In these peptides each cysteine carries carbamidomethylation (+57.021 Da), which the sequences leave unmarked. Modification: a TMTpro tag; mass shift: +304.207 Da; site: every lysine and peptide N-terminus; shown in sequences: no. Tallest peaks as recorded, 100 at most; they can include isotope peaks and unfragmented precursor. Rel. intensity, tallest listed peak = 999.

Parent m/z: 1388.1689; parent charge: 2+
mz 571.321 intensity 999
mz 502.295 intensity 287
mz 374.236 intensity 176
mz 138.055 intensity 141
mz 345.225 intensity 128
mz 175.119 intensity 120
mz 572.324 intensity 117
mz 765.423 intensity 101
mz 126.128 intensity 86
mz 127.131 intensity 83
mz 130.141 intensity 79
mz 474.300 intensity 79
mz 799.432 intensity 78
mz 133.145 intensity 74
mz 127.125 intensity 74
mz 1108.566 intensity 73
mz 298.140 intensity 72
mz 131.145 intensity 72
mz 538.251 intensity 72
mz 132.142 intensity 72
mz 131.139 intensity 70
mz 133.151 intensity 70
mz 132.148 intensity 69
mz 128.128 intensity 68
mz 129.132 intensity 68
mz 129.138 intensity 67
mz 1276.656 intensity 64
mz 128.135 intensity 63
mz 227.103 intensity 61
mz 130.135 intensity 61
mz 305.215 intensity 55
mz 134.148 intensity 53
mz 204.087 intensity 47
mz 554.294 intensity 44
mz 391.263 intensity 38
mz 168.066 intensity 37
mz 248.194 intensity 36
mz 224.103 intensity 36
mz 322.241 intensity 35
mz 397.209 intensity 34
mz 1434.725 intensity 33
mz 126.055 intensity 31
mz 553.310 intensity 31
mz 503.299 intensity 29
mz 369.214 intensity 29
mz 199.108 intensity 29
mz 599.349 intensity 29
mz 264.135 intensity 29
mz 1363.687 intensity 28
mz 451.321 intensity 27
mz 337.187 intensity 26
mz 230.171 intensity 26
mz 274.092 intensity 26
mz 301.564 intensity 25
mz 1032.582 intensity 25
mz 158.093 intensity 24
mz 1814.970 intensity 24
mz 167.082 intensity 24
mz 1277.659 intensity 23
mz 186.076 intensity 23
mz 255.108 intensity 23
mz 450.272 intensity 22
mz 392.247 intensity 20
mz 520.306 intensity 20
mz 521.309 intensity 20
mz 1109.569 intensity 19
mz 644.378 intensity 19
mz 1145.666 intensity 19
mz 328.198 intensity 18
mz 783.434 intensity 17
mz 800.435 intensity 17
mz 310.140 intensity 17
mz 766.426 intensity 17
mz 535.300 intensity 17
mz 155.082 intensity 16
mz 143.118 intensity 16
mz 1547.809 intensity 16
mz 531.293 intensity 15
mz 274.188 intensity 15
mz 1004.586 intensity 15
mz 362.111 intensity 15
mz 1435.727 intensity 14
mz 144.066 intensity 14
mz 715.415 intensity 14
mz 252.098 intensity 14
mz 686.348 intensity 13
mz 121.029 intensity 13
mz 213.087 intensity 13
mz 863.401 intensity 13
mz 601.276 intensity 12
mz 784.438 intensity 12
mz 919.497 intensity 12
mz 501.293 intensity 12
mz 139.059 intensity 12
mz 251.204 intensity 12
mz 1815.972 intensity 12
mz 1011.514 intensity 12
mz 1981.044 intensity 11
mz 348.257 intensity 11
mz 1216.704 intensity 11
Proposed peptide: S(+79.97)QPPS(+79.97)PGLIASPAPPDLDPEAVR
Probability: 99%
PTMs: phosphorylation on S1 and phosphorylation on S5
Chemical formula: C110[13C]7H190N28[15N]2O43P2
Theoretical neutral mass: 2774.3254 Da
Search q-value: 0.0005
Protein match: Rootletin (Crocc, Q8CJ40)
Location: 1479-1501
Organism: Mus musculus
Peaks accounted for: 126.128 [reporter] | 127.125 [reporter] | 127.131 [reporter] | 128.128 [reporter] | 128.135 [reporter] | 129.132 [reporter] | 129.138 [reporter] | 130.135 [reporter] | 130.141 [reporter] | 131.139 [reporter] | 131.145 [reporter] | 132.142 [reporter] | 132.148 [reporter] | 133.145 [reporter] | 133.151 [reporter] | 134.148 [reporter] | 155.082 [PG internal] | 158.093 [y1-NH3+] | 175.119 [y1+] | 199.108 [PE-CO internal] | 213.087 [PD internal] | 227.103 [PE internal] | 274.188 [y2+] | 298.140 [PEA internal] | 305.215 [whole tag] | 310.140 [PPD internal] | 328.198 [y3-NH3+] | 345.225 [y3+] | 362.111 [PPS(+79.97) internal] | 369.214 [IASP internal] | 397.209 [PEAV internal] | 502.295 [b2-H3PO4+] | 503.299 [b2-H3PO4+ M+1] | 538.251 [PPDLD internal] | 553.310 [y5-H2O+] | 554.294 [y5-NH3+] | 571.321 [y5+] | 572.324 [y5+ M+1] | 599.349 [b3-H3PO4+] | 686.348 [y6+] | 799.432 [y7+] | 800.435 [y7+ M+1] | 863.401 [b5-H3PO4+] | 1011.514 [y9+] | 1108.566 [y10+] | 1109.569 [y10+ M+1] | 1276.656 [y12+] | 1277.659 [y12+ M+1] | 1363.687 [y13+] | 1434.725 [y14+] | 1435.727 [y14+ M+1] | 1547.809 [y15+] | 1814.970 [y18+] | 1815.972 [y18+ M+1] | 1981.044 [y20-H3PO4+]

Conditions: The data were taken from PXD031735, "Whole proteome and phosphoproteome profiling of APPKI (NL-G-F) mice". This sample is of Mus musculus origin. Sample conditions: material: brain. The proteins underwent trypsin digestion. MS instrument: Q Exactive HF | fragmentation: HCD.